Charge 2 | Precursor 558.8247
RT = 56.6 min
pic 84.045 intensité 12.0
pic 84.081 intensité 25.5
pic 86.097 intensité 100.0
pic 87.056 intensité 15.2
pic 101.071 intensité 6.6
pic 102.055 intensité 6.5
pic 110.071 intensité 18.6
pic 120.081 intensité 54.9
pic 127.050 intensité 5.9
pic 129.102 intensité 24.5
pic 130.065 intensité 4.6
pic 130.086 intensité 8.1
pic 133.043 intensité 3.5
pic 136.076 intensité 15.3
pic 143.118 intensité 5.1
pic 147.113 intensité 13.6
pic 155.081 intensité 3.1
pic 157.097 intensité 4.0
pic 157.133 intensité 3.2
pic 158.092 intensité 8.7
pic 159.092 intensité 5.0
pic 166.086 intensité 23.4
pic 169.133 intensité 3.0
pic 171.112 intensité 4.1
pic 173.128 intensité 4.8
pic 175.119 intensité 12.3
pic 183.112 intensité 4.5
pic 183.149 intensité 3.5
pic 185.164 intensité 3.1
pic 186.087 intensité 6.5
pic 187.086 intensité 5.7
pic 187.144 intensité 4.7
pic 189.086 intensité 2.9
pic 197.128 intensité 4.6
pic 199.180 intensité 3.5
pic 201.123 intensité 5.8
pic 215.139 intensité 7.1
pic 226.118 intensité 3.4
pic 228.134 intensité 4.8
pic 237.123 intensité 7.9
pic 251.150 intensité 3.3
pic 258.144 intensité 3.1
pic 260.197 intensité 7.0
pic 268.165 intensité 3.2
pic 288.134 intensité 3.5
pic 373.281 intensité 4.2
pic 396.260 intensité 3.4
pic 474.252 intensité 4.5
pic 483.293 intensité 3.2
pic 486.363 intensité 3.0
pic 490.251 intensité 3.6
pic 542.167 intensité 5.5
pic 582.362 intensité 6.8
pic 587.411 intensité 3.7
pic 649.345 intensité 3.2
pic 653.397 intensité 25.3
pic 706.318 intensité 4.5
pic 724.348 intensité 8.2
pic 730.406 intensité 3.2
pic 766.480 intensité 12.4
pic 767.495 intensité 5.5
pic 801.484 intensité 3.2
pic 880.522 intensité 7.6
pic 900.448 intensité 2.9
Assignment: KGPISVAINAF, 0.99
Elemental formula: C52H85N13O14
Precursor error: +0.9 ppm
Cleavages seen: 7 of 10
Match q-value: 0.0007
Precursor neutral mass: 1115.635 Da
Ions assigned:
- imm(K-NH3), 84.081
- imm(L/I), 86.097
- imm(N), 87.056
- imm(F), 120.081
- internal-VA-CO, 143.118
- internal-GP, 155.081
- internal-NA-CO, 158.092
- y1, 166.086
- internal-VA, 171.112
- internal-IS-CO, 173.128
- internal-IS-H2O, 183.112
- internal-NA, 186.087
- internal-IS, 201.123
- internal-IN, 228.134
- y2, 237.123
- internal-SVA, 258.144
- internal-GPI, 268.165
- b4, 396.260
- b5, 483.293
- b6, 582.362
- b7, 653.397
- b8, 766.480
- b9, 880.522

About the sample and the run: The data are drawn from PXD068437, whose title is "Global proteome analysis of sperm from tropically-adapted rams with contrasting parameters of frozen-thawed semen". Organism of origin: Ovis aries. Sample details: strain: hair sheep. Protein cleavage by trypsin. The instrument was Q Exactive Plus.